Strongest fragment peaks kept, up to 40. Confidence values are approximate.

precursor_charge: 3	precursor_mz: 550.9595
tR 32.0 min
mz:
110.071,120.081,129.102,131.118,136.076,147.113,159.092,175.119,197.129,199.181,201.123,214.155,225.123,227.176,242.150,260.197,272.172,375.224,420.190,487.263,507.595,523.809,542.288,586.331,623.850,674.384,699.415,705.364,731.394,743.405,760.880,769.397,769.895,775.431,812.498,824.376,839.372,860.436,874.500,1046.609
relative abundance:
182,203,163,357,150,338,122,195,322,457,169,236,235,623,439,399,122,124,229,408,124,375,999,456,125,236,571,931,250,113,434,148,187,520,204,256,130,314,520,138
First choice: LQM[Dioxidation]EAPHIIVGTPGR
Match confidence: 0.90
Molecular formula: C71H119N21O22S | Monoisotopic mass: 1649.8559 Da | Share of listed intensity explained: 54% | From protein: Eukaryotic initiation factor 4A-I (EIF4A1, P60842) | Protein positions: 147-161 | Neutral mass: 1649.857 Da | Residues the ladder does not order: E4-A5, P6-H7, G11-G14
Assigned peaks:
imm. H 110.071
y1 175.119
int. II-28 199.181
a2 214.155
b2-17 225.123
int. II 227.176
b2 242.150
b7(2+) 420.190
y5 487.263
y10(2+) 523.809
y6 586.331
y12(2+) 623.850
y7 699.415
y13(2+) 705.364
y14-17(2+) 760.880
y14(2+) 769.397
y14(2+) isotope 769.895
y8 812.498
b7 839.372
y10 1046.609

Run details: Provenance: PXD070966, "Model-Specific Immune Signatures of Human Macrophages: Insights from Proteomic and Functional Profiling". This sample is of Homo sapiens origin. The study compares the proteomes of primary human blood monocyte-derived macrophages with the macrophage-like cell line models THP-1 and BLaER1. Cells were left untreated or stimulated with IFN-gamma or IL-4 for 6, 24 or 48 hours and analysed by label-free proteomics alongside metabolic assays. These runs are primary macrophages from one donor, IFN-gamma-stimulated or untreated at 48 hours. Experimental condition: material: PBMC-derived macrophages; treatment: untreated; time: 48 h; medium: RPMI-1640 with 5% human serum and M-CSF. The digesting enzyme was trypsin. Instrument: Orbitrap Exploris 480, HCD.